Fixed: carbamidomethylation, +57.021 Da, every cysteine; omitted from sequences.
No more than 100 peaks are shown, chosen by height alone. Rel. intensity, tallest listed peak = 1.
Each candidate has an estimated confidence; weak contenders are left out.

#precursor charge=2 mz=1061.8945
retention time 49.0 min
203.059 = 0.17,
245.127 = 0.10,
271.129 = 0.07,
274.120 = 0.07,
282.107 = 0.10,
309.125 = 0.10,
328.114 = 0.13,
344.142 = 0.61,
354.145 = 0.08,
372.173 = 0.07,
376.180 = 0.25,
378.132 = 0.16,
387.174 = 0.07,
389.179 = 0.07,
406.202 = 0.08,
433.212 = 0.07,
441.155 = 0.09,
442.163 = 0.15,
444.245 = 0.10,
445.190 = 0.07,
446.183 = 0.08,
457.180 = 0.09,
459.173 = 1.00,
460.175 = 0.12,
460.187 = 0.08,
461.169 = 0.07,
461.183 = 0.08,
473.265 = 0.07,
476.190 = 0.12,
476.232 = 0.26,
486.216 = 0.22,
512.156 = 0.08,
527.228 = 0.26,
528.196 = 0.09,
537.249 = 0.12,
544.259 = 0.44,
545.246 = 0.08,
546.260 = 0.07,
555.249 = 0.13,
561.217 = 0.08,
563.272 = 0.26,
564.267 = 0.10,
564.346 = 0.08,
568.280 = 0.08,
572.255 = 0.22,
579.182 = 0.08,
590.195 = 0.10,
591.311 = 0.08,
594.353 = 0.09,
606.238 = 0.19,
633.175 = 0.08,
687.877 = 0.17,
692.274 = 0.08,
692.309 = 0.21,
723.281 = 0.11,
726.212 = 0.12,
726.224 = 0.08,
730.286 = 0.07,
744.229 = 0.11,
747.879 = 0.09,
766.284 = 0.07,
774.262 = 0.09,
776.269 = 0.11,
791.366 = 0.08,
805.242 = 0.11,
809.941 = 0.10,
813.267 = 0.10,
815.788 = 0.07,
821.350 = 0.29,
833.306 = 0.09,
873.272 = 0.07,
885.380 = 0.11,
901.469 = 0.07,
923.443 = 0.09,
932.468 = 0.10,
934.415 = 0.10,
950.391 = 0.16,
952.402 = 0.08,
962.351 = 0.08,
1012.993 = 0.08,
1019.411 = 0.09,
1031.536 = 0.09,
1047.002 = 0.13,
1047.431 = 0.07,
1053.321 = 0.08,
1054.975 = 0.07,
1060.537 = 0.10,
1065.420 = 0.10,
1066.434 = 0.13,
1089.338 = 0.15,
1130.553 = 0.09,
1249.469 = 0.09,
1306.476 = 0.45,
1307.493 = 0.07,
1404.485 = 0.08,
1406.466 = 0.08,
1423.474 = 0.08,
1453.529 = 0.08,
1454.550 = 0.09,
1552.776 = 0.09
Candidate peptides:
1. DDIDLFGS[+79.9663]DDEEESEEAK - confident, 99%
Mods: phosphorylation on S8 | Calculated monoisotopic mass: 2121.7787 Da | Mass error: -2.0 ppm | Matched intensity: 34% | Backbone bonds with an ion: 9 of 17 | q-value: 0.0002 | Organism: Homo sapiens | Measured neutral mass: 2121.774 Da | Cleavage: one end was not made by the enzyme | Residues the ladder does not order: D1-I3, F6-D9, E15-K18
Assignments: b3 at 344.142; b4-H2O at 441.155; b4 at 459.173; b4 13C at 460.175; y4 at 476.232; a5 at 544.259; y5 at 563.272; b5 at 572.255; y6 at 692.309; y13++ at 776.269; y7 at 821.350; y8 at 950.391; y9 at 1065.420; y11-H3PO4 at 1249.469; y12-H3PO4 at 1306.476

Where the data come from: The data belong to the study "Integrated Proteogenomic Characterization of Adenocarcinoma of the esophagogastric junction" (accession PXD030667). Taxon: Homo sapiens. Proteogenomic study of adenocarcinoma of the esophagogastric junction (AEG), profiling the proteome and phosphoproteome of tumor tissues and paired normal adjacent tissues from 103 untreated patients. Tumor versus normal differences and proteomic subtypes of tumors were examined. The digestion used trypsin. Instrument of acquisition: autoflex.